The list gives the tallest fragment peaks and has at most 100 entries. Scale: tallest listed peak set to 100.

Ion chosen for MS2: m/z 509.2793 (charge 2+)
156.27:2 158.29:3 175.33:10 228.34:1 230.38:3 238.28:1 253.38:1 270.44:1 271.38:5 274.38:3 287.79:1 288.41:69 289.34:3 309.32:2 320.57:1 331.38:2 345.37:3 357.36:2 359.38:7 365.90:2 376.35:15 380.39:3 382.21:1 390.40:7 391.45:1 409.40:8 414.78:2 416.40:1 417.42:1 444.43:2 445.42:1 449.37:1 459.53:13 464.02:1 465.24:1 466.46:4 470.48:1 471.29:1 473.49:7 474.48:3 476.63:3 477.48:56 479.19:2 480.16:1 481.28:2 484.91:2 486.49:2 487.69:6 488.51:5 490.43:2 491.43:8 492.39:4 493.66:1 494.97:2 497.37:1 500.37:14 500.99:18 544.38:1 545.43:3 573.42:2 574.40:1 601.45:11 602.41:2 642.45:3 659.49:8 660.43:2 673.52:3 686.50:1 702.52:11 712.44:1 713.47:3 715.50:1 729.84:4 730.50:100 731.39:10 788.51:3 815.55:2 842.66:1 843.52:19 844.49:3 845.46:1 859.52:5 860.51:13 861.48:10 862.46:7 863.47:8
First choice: [TMT6plex]-DDVNGIR
Match confidence: tentative, 40%
Ions assigned:
ion	m/z
y1	175.33
y2	288.41
y4	459.53
y4 2+	230.38
b5	730.50
b6	843.52
y1-NH3	158.29
y2-NH3	271.38
b5-NH3	713.47
a5	702.52
precursor-H2O 2+	500.37
b5 M+1	731.39
b6 M+1	844.49

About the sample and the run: Sample from Homo sapiens. The peptides result from digestion with trypsin. MS2 spectra: CID, acquired on Orbitrap Fusion Lumos. Low-resolution MS/MS; allow 0.5 m/z on fragment masses.